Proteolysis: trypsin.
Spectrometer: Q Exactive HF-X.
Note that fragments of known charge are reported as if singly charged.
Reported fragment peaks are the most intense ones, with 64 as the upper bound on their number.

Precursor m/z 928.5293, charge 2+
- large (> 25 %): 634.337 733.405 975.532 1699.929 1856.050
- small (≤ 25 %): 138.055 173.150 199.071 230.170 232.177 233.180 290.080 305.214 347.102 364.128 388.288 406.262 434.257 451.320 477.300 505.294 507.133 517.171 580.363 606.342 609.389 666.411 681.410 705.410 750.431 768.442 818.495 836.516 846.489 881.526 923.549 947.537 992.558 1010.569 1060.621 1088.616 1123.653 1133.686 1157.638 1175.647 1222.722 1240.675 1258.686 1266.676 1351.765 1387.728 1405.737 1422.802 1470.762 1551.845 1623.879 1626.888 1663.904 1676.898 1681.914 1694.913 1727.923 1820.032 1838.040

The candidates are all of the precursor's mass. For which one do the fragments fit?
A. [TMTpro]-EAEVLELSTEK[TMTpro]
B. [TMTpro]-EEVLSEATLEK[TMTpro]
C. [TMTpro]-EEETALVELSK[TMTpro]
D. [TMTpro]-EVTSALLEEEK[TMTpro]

Best fit: A

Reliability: 99%
Ions assigned:
- 451.320: y1
- 580.363: y2
- 681.410: y3
- 768.442: y4
- 881.526: y5
- 1010.569: y6
- 1123.653: y7
- 1222.722: y8
- 1351.765: y9
- 1422.802: y10
- 434.257: b1
- 505.294: b2
- 634.337: b3
- 733.405: b4
- 846.489: b5
- 975.532: b6
- 1088.616: b7
- 1175.647: b8
- 1405.737: b10
- 750.431: y4-H2O
- 992.558: y6-H2O
- 1157.638: b8-H2O
- 1258.686: b9-H2O
- 1387.728: b10-H2O
- 406.262: a1
- 477.300: a2
- 606.342: a3
- 705.410: a4
- 818.495: a5
- 947.537: a6
- 1060.621: a7
- 1856.050: prec
- 305.214: tag ion